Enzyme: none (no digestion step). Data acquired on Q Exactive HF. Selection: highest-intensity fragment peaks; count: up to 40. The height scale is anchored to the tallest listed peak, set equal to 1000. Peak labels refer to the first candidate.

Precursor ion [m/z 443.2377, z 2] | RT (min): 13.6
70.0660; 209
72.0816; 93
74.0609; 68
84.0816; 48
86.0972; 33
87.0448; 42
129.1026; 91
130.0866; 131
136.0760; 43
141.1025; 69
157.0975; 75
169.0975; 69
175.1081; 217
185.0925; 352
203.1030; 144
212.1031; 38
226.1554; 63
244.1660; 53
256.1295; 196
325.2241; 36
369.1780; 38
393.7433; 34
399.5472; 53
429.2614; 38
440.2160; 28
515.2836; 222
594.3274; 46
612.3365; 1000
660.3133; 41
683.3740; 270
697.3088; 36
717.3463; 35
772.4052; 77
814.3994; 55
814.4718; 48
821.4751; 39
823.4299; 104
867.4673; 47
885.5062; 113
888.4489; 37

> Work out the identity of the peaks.
| m/z | ion |
|---|---|
| 244.1660 | y2 |
| 515.2836 | y5 |
| 612.3365 | y6 |
| 683.3740 | y7 |
| 203.1030 | b2 |
| 129.1026 | y1-H2O |
| 130.0866 | y1-NH3 |
| 226.1554 | y2-H2O |
| 594.3274 | y6-H2O |
| 185.0925 | b2-H2O |
| 256.1295 | b3-H2O |
| 74.0609 | a1 |
| 175.1081 | a2 |
| 141.1025 | int. AP-CO |
| 169.0975 | int. AP |
| 369.1780 | int. PPSS |
| 70.0660 | imm P |
| 84.0816 | imm K-NH3 |

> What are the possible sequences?
#1 TTAPPSSPK [high, 99%]

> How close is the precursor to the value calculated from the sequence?
From the calculated m/z, 443.2374, an error of +0.6 ppm follows.

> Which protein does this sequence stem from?
Calnexin (CANX, P27824), residues 49 to 57.